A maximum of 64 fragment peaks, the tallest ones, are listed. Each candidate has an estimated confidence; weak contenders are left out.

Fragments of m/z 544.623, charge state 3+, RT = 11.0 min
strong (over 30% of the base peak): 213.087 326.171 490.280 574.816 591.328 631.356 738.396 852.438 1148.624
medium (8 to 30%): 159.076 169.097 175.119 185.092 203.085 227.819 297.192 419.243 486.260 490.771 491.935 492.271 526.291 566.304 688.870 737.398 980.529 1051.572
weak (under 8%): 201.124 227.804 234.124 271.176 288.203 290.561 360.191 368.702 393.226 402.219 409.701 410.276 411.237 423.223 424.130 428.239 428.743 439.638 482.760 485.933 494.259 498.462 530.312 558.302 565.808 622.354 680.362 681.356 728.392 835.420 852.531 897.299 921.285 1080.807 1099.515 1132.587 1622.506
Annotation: b2 (159.076) | int(AP) (169.097) | y1 (175.119) | int(PD-CO) (185.092) | int(AM) (203.085) | int(PD) (213.087) | y2-NH3 (271.176) | y2 (288.203) | int(PAK) (297.192) | int(PDL) (326.171) | y3-NH3 (402.219) | int(LPAK) (410.276) | int(PAKN) (411.237) | y3 (419.243) | int(PDLP) (423.223) | y4 (490.280) | y8++ (490.771) | y13+++ (491.935) | y13+++ 13C (492.271) | int(PDLPA) (494.259) | y9++ (526.291) | int(PAKNF) (558.302) | y10-H2O++ (565.808) | y10-NH3++ (566.304) | y10++ (574.816) | y5 (591.328) | y11-H2O++ (622.354) | y11++ (631.356) | y12-NH3++ (680.362) | y12++ (688.870) | y13-H2O++ (728.392) | y13++ (737.398) | y6 (738.396) | y7-NH3 (835.420) | y7 (852.438) | y8 (980.529) | y9 (1051.572) | y10 (1148.624)
Top candidate: SAPDLPAKNFTAMLR - 0.99
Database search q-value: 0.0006 | Precursor neutral mass: 1630.847 Da

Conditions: Enzymatic digestion was performed using trypsin. Acquired on Orbitrap Exploris 240.